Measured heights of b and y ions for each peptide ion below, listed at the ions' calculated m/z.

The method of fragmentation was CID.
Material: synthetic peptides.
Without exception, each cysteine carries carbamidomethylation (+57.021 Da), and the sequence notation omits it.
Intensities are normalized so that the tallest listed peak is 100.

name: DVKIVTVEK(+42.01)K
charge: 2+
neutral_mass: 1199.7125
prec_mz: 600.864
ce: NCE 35
m_z: [317.2183, 343.1976, 446.2609, 456.2816, 493.8159, 527.8108, 543.3501, 545.3293, 555.3501, 646.3770, 656.3978, 745.4454, 755.4662, 858.5295, 884.5088, 986.6245, 1054.6143]
relInt: [25, 9, 11, 48, 89, 3, 82, 13, 19, 43, 4, 100, 7, 73, 11, 8, 6]
label: ["y2", "b3", "y3", "b4", "y8 2+", "b9 2+", "y9 2+", "y4", "b5", "y5", "b6", "y6", "b7", "y7", "b8", "y8", "b9"]

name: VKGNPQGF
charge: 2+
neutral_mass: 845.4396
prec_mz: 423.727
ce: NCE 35
m_z: [166.0863, 223.1077, 228.1707, 285.1921, 312.6768, 341.1876, 351.1663, 374.1928, 399.2350, 448.2191, 496.2878, 562.2620, 619.2834, 624.3464, 681.3679, 747.3784]
relInt: [28, 44, 32, 1, 3, 15, 4, 1, 85, 100, 4, 6, 57, 51, 29, 5]
label: ["y1", "y2", "b2", "b3", "b6 2+", "b7 2+", "y3", "y7 2+", "b4", "y4", "b5", "y5", "y6", "b6", "b7", "y7"]

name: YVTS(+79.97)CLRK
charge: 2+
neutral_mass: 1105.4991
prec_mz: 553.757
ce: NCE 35
m_z: [263.1390, 288.6679, 303.2139, 364.1867, 372.1671, 416.2980, 422.6910, 472.2252, 480.7041, 531.1851, 576.3286, 691.2157, 743.3270, 804.2997, 844.3747, 943.4431, 960.4009]
relInt: [97, 16, 23, 56, 17, 27, 68, 46, 32, 100, 44, 22, 46, 5, 63, 7, 45]
label: ["b2", "y4 2+", "y2", "b3", "y5 2+", "y3", "y6 2+", "y7 2+", "b7 2+", "b4", "y4", "b5", "y5", "b6", "y6", "y7", "b7"]

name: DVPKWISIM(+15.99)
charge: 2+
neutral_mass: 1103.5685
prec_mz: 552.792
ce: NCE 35
m_z: [166.0532, 215.1026, 279.1373, 366.1693, 445.7439, 470.2686, 479.2534, 495.2781, 665.3327, 739.4138, 826.4457, 890.4804, 939.5298]
relInt: [3, 5, 2, 8, 100, 1, 2, 3, 2, 12, 2, 26, 9]
label: ["y1", "b2", "y2", "y3", "y7 2+", "b8 2+", "y4", "y8 2+", "y5", "b6", "b7", "y7", "b8"]

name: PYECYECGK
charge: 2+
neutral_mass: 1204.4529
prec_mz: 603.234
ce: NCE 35
m_z: [204.1343, 261.1234, 364.1649, 390.1660, 408.6544, 493.2075, 550.1966, 554.7073, 656.2708, 713.2599, 816.3015, 842.3026, 945.3441, 1002.3332, 1059.3546, 1108.4073]
relInt: [2, 22, 14, 14, 1, 12, 9, 9, 14, 4, 50, 9, 100, 4, 2, 28]
label: ["y2", "b2", "y3", "b3", "y6 2+", "y4", "b4", "y8 2+", "y5", "b5", "y6", "b6", "y7", "b7", "b8", "y8"]

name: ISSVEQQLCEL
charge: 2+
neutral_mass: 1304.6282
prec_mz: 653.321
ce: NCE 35
m_z: [201.1234, 288.1554, 387.2238, 516.2664, 534.2592, 644.3250, 772.3835, 919.4189, 1018.4874, 1045.4983]
relInt: [1, 1, 8, 15, 6, 32, 52, 100, 1, 1]
label: ["b2", "b3", "b4", "b5", "y4", "b6", "b7", "y7", "y8", "b9"]

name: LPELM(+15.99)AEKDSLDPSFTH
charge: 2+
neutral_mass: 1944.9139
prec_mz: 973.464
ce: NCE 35
m_z: [340.1867, 404.1928, 464.7440, 491.2249, 573.7749, 588.2776, 600.3062, 671.3433, 673.8148, 679.8290, 703.3046, 728.3554, 747.3325, 771.8715, 800.3859, 803.8745, 816.3887, 845.4056, 868.3958, 895.9295, 903.4207, 916.9222, 928.4808, 1018.4476, 1043.5078, 1130.5398, 1146.5426, 1243.6239, 1275.5852, 1346.6223, 1358.6508, 1493.6577, 1542.7356, 1689.8040, 1790.8517]
relInt: [2, 4, 2, 1, 2, 99, 2, 5, 4, 1, 14, 1, 4, 5, 7, 9, 5, 5, 14, 14, 17, 20, 9, 10, 10, 5, 10, 9, 5, 5, 100, 2, 2, 4, 6]
label: ["b3", "y3", "b8 2+", "y4", "y10 2+", "y5", "b5", "b6", "y12 2+", "b12 2+", "y6", "b13 2+", "y13 2+", "b14 2+", "b7", "y14 2+", "y7", "b15 2+", "y15 2+", "b16 2+", "y8", "y16 2+", "b8", "y9", "b9", "b10", "y10", "b11", "y11", "y12", "b12", "y13", "b14", "b15", "b16"]

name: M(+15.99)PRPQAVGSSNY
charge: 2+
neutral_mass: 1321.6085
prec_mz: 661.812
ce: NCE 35
m_z: [296.1241, 383.1561, 398.7104, 401.1966, 427.2211, 470.1881, 498.2493, 514.2531, 527.2096, 539.7675, 571.2746, 626.2780, 697.3151, 796.4134, 853.4349, 922.4265, 940.4669, 1027.4989, 1078.5276, 1141.5419]
relInt: [11, 10, 3, 11, 4, 12, 1, 4, 36, 36, 45, 38, 44, 100, 15, 15, 25, 23, 3, 2]
label: ["y2", "y3", "b7 2+", "b3", "b8 2+", "y4", "b4", "b10 2+", "y5", "y10 2+", "b11 2+", "y6", "y7", "b7", "b8", "y9", "b9", "b10", "y10", "b11"]

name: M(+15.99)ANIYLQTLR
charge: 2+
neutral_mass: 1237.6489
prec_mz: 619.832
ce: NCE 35
m_z: [219.0798, 288.2030, 315.7003, 333.1227, 389.2507, 446.2068, 510.7955, 517.3093, 609.2701, 630.3933, 722.3542, 793.4567, 850.4128, 906.5407, 951.4604, 1020.5837, 1064.5444, 1091.6207]
relInt: [17, 6, 3, 16, 23, 39, 2, 33, 13, 38, 11, 100, 9, 29, 3, 29, 4, 2]
label: ["b2", "y2", "y5 2+", "b3", "y3", "b4", "y8 2+", "y4", "b5", "y5", "b6", "y6", "b7", "y7", "b8", "y8", "b9", "y9"]

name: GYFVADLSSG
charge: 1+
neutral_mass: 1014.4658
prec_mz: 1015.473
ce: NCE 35
m_z: [368.1605, 467.2289, 538.2660, 549.2515, 648.3199, 653.2930, 766.3770, 795.3883, 853.4091, 940.4411]
relInt: [2, 4, 6, 4, 6, 12, 100, 7, 88, 55]
label: ["b3", "b4", "b5", "y6", "y7", "b6", "b7", "y8", "b8", "b9"]

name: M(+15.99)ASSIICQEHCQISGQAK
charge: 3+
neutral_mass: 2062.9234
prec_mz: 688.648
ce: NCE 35
m_z: [219.0798, 306.1118, 393.1439, 490.2620, 506.2279, 514.7507, 579.2720, 587.2550, 603.3461, 619.3120, 643.3013, 667.2703, 723.3167, 731.4046, 779.8587, 787.8416, 836.4007, 879.9167, 891.4353, 923.8976, 959.4162, 1028.4941]
relInt: [8, 4, 2, 3, 4, 4, 3, 1, 3, 4, 7, 58, 27, 2, 70, 2, 21, 82, 2, 100, 16, 1]
label: ["b2", "b3", "b4", "y5", "b5", "y9 2+", "y10 2+", "b10 2+", "y6", "b6", "y11 2+", "b11 2+", "y12 2+", "y7", "y13 2+", "b13 2+", "y14 2+", "y15 2+", "y8", "b16 2+", "b17 2+", "y9"]